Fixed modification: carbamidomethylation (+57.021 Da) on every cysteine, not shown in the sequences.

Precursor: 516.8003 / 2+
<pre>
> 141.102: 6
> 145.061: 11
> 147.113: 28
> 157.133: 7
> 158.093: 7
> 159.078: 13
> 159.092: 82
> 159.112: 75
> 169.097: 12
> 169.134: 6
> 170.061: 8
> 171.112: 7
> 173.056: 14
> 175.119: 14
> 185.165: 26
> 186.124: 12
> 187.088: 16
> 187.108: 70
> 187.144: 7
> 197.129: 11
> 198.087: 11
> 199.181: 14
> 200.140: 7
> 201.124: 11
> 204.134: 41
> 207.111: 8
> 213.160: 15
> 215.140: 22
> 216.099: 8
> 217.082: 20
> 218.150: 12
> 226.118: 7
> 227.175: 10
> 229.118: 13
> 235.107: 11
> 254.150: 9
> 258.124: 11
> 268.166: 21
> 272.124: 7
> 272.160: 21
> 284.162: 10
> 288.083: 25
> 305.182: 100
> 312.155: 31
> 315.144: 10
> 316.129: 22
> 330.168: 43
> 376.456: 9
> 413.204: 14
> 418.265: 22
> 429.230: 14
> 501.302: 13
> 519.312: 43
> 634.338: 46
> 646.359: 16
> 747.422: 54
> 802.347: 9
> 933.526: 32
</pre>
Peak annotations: y1 +K 147.113; y2 +G 204.134; y3 +T 305.182; y4 +L 418.265; y5 +T 519.312; y6 +D 634.338; y7 +L 747.422; y9 +SV 933.526; b2 +VS 187.108; y2-H2O 186.124; y5-H2O 501.302; b2-H2O 169.097; b3-H2O 268.166; a2 159.112; int TG 159.078; int VL-CO 185.165; int TL-CO 187.144; int TL-H2O 197.129; int LD-CO 201.124; int VL 213.160; int TL 215.140; int DT 217.082; int LD 229.118; int LTG-H2O 254.150; int LTG 272.160; int LDT-H2O 312.155; int LDT 330.168; int VLDT 429.230
Leading candidate: VSVLDTLTGK (confidence 0.99)
Modifications: none
Monoisotopic mass: 1031.5863 Da
Mass error: -0.2 ppm
Bond coverage: 9 of 9
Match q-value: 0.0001
From protein: ER membrane protein complex subunit 1 (MMYC01_206508, A0A175VYV5)
Position in protein: 190-199
Organism: Madurella mycetomatis
Observed mass: 1031.586 Da
Residues whose order the peaks leave open: none

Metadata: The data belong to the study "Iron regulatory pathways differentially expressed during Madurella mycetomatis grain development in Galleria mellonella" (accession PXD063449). Sample from Madurella mycetomatis. Recorded for this sample: strain: MM55; material: mycelia; treatment: iron limitation; time: 7 days; medium: iron-deplete yeast nitrogen base with glucose and glutamine, pH 6.5; extract: SDS lysate, FASP tryptic digest. Proteolysis was carried out with trypsin. Run on Q Exactive, fragmented with HCD.